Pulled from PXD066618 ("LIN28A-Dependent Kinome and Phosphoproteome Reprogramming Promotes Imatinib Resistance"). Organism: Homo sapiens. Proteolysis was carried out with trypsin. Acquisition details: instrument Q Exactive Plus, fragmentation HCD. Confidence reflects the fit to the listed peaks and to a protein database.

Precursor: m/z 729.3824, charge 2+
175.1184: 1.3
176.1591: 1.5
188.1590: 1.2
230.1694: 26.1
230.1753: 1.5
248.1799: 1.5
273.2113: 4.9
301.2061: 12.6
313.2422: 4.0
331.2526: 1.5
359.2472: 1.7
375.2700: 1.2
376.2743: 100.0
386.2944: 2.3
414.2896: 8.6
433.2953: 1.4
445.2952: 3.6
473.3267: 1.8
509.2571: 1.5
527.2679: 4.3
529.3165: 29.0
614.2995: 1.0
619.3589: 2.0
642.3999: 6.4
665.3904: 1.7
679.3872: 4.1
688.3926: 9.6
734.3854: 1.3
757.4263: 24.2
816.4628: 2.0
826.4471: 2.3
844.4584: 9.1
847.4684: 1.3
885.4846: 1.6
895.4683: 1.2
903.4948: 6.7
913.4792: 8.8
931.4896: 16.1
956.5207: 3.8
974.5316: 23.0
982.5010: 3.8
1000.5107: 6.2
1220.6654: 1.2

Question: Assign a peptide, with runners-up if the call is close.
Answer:
1. [TMT6plex]-ALDLDSSC[Trioxidation]K[TMT6plex] (0.90)

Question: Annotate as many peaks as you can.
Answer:
  376.2743 y1
  527.2679 y2
  614.2995 y3
  301.2061 b1
  414.2896 b2
  529.3165 b3
  642.3999 b4
  757.4263 b5
  844.4584 b6
  931.4896 b7
  359.2472 y1-NH3
  509.2571 y2-H2O
  826.4471 b6-H2O
  913.4792 b7-H2O
  273.2113 a1
  386.2944 a2
  816.4628 a6
  903.4948 a7
  230.1694 intact tag

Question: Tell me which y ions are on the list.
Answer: y1, y2 and y3.

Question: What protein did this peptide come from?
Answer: Stress-induced-phosphoprotein 1 (STIP1, P31948), residues 454 to 462.

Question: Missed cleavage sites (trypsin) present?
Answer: Zero missed sites.

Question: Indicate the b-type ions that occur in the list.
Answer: b1, b2, b3, b4, b5, b6 and b7.